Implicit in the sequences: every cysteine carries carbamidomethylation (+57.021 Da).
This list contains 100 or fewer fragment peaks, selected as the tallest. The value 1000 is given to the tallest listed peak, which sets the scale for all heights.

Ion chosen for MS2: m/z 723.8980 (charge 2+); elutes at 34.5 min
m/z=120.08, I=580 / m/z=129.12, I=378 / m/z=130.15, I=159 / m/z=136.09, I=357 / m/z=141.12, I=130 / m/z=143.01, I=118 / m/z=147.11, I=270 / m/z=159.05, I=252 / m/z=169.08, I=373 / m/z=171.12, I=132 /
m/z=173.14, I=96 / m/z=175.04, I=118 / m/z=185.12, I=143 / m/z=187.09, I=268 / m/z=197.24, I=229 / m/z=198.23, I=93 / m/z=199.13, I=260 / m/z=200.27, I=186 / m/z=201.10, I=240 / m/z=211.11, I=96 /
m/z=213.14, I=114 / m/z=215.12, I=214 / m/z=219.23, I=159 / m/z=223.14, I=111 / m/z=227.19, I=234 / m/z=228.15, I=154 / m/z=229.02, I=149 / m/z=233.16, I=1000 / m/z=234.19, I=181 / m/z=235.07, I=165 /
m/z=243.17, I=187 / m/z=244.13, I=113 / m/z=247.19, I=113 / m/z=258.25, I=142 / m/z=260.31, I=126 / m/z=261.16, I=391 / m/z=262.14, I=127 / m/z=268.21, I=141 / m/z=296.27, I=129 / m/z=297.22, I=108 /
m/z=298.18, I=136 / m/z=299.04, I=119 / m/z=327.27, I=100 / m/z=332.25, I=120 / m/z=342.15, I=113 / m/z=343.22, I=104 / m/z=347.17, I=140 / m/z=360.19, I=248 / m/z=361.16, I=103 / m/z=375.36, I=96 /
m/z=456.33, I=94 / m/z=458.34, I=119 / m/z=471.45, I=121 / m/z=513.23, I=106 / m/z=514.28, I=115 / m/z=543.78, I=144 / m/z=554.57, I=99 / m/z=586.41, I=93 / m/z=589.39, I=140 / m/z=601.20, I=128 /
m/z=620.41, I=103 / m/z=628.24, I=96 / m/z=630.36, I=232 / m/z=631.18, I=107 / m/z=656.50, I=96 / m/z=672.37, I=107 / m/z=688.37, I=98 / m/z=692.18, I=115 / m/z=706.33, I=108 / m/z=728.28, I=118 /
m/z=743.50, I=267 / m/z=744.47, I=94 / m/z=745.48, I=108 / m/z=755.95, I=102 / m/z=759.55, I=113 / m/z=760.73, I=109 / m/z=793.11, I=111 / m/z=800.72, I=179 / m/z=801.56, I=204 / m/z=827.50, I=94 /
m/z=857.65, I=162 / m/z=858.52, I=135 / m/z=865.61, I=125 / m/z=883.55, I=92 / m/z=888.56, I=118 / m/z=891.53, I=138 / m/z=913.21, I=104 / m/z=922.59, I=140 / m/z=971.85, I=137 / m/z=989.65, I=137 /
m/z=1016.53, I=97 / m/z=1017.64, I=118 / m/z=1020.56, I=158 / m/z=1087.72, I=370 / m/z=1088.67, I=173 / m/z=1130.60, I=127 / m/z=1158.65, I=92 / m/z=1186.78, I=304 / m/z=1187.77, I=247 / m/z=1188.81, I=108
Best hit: M[Oxidation]IVAEQGIIELSK, probability 0.99
Molecular formula: C63H111N15O21S | Matched intensity: 32% | Backbone bonds with an ion: 9 of 12 | Precursor neutral mass: 1445.781 Da | Order not fixed by the main ion series: M1-I2, E5-Q6, I9-E10
Annotation: 233.16 a2, 120.08 a1, 261.16 b2, 129.12 y1-H2O, 1087.72 y10, 1186.78 y11, 147.11 y1, 360.19 b3, 1187.77 y11 iso1, 243.17 b2-H2O, 234.19 y2, 1088.67 y10 iso1, 347.17 y3, 589.39 y5, 332.25 a3, 458.34 y4-H2O, 342.15 b3-H2O, 759.55 y7, 745.48 b7, 688.37 b6, 1016.53 y9

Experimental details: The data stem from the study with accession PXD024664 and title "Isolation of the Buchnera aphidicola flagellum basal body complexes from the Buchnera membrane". organism=Buchnera aphidicola str. APS (Acyrthosiphon pisum). Tests a procedure to isolate flagellum basal body complexes from the membrane of the aphid endosymbiont Buchnera aphidicola. Samples were taken at five successive purification steps (lysate, pH 10, first spin, third spin, final pellet) and analysed by proteomics to follow the enrichment of flagellum-related proteins. Sample details: strain: APS (symbiont of Acyrthosiphon pisum); material: Buchnera cells isolated from pea aphids; host: Acyrthosiphon pisum line LSR1, 4th instar. Protease used: trypsin. Measurements were performed with Orbitrap Fusion as the instrument. Fragment masses are of low resolution, good to about 0.5 m/z.